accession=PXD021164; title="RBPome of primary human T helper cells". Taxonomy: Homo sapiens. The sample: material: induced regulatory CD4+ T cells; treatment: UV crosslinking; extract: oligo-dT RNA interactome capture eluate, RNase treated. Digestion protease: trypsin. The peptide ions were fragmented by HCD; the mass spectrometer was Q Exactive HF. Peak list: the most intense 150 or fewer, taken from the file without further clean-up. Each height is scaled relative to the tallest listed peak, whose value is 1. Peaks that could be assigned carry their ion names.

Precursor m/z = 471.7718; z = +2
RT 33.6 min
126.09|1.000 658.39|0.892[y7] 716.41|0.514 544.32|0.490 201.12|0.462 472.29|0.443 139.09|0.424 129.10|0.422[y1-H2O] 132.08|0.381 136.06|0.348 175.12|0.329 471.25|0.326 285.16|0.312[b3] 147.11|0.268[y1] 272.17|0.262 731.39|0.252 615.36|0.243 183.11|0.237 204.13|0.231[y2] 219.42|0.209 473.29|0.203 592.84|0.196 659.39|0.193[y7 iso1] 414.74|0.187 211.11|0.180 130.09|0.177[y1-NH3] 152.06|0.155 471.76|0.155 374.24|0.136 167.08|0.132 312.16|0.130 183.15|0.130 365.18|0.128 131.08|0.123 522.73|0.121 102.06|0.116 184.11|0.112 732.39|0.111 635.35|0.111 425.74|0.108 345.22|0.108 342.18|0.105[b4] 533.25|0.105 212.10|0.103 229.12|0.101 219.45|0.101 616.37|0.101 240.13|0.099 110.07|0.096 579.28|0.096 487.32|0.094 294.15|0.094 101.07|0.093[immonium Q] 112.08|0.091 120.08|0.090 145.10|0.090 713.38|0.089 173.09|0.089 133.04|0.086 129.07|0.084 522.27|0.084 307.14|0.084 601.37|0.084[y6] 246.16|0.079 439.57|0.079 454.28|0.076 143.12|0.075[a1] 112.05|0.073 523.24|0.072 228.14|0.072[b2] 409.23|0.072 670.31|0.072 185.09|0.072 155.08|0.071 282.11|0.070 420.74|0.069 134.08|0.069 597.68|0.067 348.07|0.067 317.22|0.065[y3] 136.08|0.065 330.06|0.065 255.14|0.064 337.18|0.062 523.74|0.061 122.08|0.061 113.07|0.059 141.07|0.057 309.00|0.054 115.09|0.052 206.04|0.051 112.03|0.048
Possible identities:
1. [Carbamidomethyl]-IGGGGVQLGK (favoured, 75%)